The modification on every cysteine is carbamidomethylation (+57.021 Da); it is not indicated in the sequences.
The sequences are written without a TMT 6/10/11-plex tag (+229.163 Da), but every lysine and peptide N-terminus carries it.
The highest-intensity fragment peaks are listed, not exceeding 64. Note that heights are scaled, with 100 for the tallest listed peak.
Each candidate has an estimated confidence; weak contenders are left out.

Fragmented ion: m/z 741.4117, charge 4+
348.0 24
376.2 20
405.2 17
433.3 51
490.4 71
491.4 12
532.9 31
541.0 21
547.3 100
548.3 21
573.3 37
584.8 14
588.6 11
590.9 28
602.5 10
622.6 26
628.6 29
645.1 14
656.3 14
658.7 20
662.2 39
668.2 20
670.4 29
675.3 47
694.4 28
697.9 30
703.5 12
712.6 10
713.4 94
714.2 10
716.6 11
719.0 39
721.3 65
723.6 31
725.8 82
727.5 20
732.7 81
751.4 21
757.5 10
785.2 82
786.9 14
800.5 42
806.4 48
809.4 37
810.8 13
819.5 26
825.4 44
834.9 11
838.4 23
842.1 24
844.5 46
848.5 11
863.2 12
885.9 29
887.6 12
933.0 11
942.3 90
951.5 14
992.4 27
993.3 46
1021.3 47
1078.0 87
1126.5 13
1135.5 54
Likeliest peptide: FLGFEQIFKNSLTGLDM[+15.9949]GGGK (prob. 0.99)
Mods: oxidation on M17
Formula: C127[13C]12H219N28[15N]3O37S
Precursor error: -2.2 ppm
Intensity explained: 42%
From protein: NADP-specific glutamate dehydrogenase 1 (GDH1, P07262)
Residues: 90-110
Measured neutral mass: 2961.618 Da
Ions assigned:
* 348.0 = y5^2+ or b4^2+
* 376.2 = y1
* 405.2 = y6^2+
* 433.3 = y2
* 490.4 = y3 or b2
* 541.0 = y9^2+
* 547.3 = y4 or b3
* 694.4 = y5 or b4
* 697.9 = y12^2+
* 785.2 = b9^2+
* 806.4 = y18^3+
* 809.4 = y6
* 825.4 = y19^3+
* 842.1 = b10^2+
* 942.3 = b12^2+
* 951.5 = b6
* 1021.3 = b14^2+
* 1078.0 = b15^2+
* 1135.5 = y17^2+ or b16^2+

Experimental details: The specimen is from Saccharomyces cerevisiae. Conditions of this sample: run type: fraction series; method: TMT 2-plex, multinotch SPS-MS3, Orbitrap Fusion; fraction: super-fraction 10. The fragment scans are low resolution (about ±0.5 m/z).